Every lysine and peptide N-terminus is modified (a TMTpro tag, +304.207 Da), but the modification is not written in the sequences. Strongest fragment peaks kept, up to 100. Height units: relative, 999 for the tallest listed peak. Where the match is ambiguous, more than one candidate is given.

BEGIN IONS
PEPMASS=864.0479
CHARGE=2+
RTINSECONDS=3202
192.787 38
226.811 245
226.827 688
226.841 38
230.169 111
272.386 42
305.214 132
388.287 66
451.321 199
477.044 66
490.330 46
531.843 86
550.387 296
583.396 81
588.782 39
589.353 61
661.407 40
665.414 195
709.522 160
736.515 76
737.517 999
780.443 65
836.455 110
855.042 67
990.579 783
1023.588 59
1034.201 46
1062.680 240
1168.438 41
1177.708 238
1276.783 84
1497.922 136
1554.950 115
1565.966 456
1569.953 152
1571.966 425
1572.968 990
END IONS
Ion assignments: 451.321 [y1+ +K], 550.387 [y2+ +V], 665.414 [y3+ +D], 780.443 [y4+ +D], 990.579 [y6+ +PL], 737.517 [b1+ +K], 1062.680 [b4+ +PLD], 531.843 [b4++], 1177.708 [b5+ +D], 589.353 [b5++], 1276.783 [b6+ +V], 709.522 [a1+], 855.042 [p-H2O++], 305.214 [cleaved tag]
Assignment: KPLDDVK
How sure: 0.98
Explained intensity: 47%

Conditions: The sample was digested using trypsin. Run on Orbitrap Fusion Lumos.